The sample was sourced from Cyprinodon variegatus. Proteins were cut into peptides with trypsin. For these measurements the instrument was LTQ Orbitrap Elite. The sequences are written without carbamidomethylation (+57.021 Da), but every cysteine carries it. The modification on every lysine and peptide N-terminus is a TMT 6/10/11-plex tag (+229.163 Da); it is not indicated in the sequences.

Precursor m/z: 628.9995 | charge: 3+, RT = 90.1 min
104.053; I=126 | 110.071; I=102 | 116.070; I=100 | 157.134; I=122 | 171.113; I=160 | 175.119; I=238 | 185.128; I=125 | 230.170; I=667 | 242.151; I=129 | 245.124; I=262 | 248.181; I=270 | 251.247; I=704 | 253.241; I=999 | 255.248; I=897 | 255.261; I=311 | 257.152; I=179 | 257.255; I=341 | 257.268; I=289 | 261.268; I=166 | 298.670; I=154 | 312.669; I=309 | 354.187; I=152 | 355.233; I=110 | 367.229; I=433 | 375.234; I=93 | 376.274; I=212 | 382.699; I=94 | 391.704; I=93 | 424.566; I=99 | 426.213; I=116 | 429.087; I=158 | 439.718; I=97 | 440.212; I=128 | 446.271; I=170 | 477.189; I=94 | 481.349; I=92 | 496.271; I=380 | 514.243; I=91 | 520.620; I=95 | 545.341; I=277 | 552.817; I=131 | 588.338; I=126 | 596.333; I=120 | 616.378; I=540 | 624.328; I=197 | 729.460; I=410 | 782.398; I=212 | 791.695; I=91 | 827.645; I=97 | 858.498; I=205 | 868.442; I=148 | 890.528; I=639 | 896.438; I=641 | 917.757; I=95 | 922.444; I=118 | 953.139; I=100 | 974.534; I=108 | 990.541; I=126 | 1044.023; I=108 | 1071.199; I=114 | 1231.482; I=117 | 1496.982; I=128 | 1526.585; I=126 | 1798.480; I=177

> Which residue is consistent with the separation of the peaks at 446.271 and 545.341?
The match is valine (V): gap 99.070, residue mass 99.068.

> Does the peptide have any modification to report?
The answer is no.

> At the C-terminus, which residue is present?
Arginine, symbol R.

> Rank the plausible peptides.
HEQTGNMELAVALSR - 0.99

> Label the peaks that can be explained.
immonium M (104.053); immonium H (110.071); y1 (175.119); tag ion (230.170); int. AVA (242.151); y2-17 (245.124); b3^2 (312.669); b4-18^2 (354.187); int. LAVA (355.233); b1 (367.229); y3 (375.234); b5-18^2 (382.699); b5^2 (391.704); b6-18^2 (439.718); b6-17^2 (440.212); y4 (446.271); b2 (496.271); b7^2 (514.243); y5 (545.341); a3 (596.333); y6 (616.378); b3 (624.328); y7 (729.460); b5 (782.398); y8 (858.498); a6 (868.442); b6 (896.438)

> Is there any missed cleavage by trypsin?
It has none.